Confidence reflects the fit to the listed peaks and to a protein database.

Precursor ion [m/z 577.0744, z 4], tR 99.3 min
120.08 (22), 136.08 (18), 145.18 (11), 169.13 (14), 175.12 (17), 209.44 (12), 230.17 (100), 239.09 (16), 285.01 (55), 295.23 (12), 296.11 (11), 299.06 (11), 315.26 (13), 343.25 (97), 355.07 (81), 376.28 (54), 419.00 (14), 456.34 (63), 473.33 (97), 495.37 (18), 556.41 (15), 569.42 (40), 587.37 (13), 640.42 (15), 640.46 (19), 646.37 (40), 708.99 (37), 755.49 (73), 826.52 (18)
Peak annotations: [(120.08, "imm(F)"), (136.08, "imm(Y)"), (230.17, "intact tag"), (315.26, "a1"), (343.25, "b1"), (376.28, "y1"), (456.34, "b2"), (473.33, "y2"), (569.42, "b3"), (587.37, "y3"), (640.46, "b4"), (755.49, "b5"), (826.52, "b6")]
Leading candidate: [TMT6plex]-LILADALC[Carbamidomethyl]YAHTFNPK[TMT6plex] - high, 99%
Elemental formula: C101[13C]8H171N23[15N]2O27S
Mass error: -0.9 ppm
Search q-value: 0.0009
Protein match: Cytosol aminopeptidase (Lap3, Q9CPY7)
Residues: 369-384
Measured neutral mass: 2304.268 Da

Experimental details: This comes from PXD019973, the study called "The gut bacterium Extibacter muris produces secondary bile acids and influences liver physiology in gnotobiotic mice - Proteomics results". The sample material stems from Mus musculus. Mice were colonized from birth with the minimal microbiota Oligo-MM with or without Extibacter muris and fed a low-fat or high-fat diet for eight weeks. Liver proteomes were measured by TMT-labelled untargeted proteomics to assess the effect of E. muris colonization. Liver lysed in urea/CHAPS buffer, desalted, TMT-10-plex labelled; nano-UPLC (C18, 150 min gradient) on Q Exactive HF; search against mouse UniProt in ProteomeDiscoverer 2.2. Experimental condition: material: liver. Digest: trypsin. Mass spectrometer: Q Exactive HF.